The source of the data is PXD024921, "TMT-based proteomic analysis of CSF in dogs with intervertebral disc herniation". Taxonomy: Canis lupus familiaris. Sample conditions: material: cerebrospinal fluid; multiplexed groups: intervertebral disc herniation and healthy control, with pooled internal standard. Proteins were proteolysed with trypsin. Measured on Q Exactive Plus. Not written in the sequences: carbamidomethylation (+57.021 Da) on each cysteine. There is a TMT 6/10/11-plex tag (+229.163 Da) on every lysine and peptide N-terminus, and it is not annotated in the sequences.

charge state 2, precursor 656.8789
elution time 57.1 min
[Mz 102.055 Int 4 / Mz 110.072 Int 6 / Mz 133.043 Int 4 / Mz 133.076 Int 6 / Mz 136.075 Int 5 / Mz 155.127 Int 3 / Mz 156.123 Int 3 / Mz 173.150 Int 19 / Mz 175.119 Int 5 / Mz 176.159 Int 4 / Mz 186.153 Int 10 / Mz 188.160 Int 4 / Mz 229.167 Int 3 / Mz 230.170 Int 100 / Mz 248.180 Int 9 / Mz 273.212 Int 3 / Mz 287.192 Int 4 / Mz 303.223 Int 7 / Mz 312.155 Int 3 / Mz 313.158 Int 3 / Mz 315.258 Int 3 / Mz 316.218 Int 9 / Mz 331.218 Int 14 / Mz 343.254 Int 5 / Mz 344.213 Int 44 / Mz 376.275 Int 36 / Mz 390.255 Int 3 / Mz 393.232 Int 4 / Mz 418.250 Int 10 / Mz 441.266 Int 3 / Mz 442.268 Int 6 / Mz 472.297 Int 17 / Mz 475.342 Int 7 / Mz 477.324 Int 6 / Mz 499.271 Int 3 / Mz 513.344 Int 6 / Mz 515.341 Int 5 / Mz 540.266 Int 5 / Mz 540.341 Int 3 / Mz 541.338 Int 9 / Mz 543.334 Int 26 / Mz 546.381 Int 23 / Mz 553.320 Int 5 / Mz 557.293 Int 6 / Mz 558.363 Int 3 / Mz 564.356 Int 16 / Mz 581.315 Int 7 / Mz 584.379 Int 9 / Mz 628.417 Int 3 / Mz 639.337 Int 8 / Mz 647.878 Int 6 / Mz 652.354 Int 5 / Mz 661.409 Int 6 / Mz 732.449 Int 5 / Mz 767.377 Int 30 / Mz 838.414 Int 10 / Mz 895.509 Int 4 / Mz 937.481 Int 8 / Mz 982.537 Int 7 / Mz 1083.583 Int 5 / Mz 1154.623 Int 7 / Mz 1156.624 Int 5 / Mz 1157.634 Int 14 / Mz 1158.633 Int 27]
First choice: TSYADAVK
Assignment confidence: near certain, 99%
Elemental formula: C53[13C]8H99N11[15N]2O18 | Precursor error: -0.6 ppm | Intensity explained: 46% | Cleavages seen: 7 of 7 | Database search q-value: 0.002 | Neutral mass: 1311.743 Da | Order not shown by the fragments: none
Fragment matches: 136.08 Imm-Y, 230.17 whole tag, 303.22 a1, 331.22 b1, 376.28 y1, 390.26 a2, 418.25 b2, 475.34 y2, 546.38 y3, 553.32 a3, 581.32 b3, 647.88 precursor-18^2+, 652.35 b4, 661.41 y4, 732.45 y5, 767.38 b5, 838.41 b6, 895.51 y6, 937.48 b7, 982.54 y7